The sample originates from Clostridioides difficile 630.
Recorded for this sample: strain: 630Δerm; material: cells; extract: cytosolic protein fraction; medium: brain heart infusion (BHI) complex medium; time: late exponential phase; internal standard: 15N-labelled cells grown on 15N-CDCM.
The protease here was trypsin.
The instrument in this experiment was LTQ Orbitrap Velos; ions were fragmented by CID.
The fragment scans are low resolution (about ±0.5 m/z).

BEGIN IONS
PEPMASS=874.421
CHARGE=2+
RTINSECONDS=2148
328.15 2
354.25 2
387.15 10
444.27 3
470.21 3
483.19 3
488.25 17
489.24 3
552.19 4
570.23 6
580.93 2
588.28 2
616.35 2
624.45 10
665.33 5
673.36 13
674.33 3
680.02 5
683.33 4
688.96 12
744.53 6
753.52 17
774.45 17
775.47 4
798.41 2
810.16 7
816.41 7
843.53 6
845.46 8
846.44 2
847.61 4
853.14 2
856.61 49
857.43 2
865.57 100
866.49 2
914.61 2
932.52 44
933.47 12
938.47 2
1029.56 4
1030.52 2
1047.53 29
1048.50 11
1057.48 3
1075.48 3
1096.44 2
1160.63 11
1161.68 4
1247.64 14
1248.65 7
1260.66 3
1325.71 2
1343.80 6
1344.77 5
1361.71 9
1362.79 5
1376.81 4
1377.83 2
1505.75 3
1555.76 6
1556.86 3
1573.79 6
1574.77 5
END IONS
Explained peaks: 387.15 = y3 | 488.25 = y4 | 616.35 = y5 | 673.36 = y6 | 774.45 = y7 | 845.46 = y8 | 932.52 = y9 | 1047.53 = y10 | 1160.63 = y11 | 1247.64 = y12 | 624.45 = y12^2+ | 1376.81 = y13 | 688.96 = y13^2+ | 1505.75 = y14 | 753.52 = y14^2+ | 810.16 = y15^2+ | 588.28 = b5 | 816.41 = b7 | 1075.48 = b10 | 1260.66 = b12 | 1361.71 = b13 | 1573.79 = b15 | 470.21 = y4-H2O | 914.61 = y9-H2O | 1029.56 = y10-H2O | 354.25 = b3-H2O | 483.19 = b4-H2O | 570.23 = b5-H2O | 683.33 = b6-H2O | 798.41 = b7-H2O | 1057.48 = b10-H2O | 1343.80 = b13-H2O | 1555.76 = b15-H2O | 865.57 = precursor-H2O^2+ | 489.24 = y4 isotope | 674.33 = y6 isotope | 775.47 = y7 isotope | 846.44 = y8 isotope | 933.47 = y9 isotope | 1048.50 = y10 isotope | 1161.68 = y11 isotope | 1248.65 = y12 isotope | 1362.79 = b13 isotope | 1377.83 = y13 isotope | 1574.77 = b15 isotope
Matches:
1) EIEESIDSATGKTPDR: firm, 99%
Modified residues: none
Chemical formula: C71H118N20O31
Theoretical neutral mass: 1746.8272 Da
Intensity explained: 80%
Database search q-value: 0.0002
Source protein: Precursor of the S-layer proteins (slpA, Q183M8)
Protein positions: 595-610
Protein's organism: Clostridioides difficile
Residues the ladder does not order: P14-D15